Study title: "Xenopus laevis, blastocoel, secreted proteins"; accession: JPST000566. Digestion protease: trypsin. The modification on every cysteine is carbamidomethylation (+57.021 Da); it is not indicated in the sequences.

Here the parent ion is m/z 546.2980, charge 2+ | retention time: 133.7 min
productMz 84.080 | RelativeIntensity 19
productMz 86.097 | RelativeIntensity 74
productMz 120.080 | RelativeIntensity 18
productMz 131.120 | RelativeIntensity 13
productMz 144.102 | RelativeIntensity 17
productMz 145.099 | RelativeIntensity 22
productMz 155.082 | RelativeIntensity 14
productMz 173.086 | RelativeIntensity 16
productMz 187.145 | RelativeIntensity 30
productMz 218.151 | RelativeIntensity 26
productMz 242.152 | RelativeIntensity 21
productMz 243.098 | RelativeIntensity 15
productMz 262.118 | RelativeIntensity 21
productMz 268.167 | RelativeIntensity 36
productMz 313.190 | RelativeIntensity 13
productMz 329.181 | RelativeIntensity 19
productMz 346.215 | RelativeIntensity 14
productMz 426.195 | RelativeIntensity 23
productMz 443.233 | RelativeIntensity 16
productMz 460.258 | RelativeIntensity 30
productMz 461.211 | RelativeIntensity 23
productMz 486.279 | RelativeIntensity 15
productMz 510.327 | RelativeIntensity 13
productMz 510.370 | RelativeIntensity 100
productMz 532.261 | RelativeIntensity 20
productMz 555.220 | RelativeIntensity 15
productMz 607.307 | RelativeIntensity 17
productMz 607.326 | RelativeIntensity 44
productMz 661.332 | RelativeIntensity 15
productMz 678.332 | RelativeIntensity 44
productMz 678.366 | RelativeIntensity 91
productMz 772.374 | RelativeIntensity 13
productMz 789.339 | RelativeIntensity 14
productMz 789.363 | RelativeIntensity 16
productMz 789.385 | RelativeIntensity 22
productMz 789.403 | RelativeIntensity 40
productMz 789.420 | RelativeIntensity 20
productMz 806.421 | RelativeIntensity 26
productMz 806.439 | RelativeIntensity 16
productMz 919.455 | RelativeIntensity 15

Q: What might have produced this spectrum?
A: ATLQAFNQAK
Est. probability: 99%

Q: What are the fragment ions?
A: {"84.080": "immonium K-17", "86.097": "immonium L/I", "120.080": "immonium F", "145.099": "a2", "155.082": "b2-18", "218.151": "y2", "242.152": "internal-LQ", "262.118": "internal-FN", "268.167": "b3-18", "313.190": "internal-LQA", "329.181": "y3-17", "346.215": "y3", "443.233": "y4-17", "460.258": "y4", "607.326": "y5", "661.332": "y6-17", "678.366": "y6", "789.385": "y7-17", "806.421": "y7"}

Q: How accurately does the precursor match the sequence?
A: m/z calculated: 546.2958. Resulting error: +4.0 ppm.

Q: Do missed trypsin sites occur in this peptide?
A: Zero missed sites.

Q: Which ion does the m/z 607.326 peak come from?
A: m/z: 607.326 | Ion: y5 | Description: the last 5 residues (FNQAK), charge 1+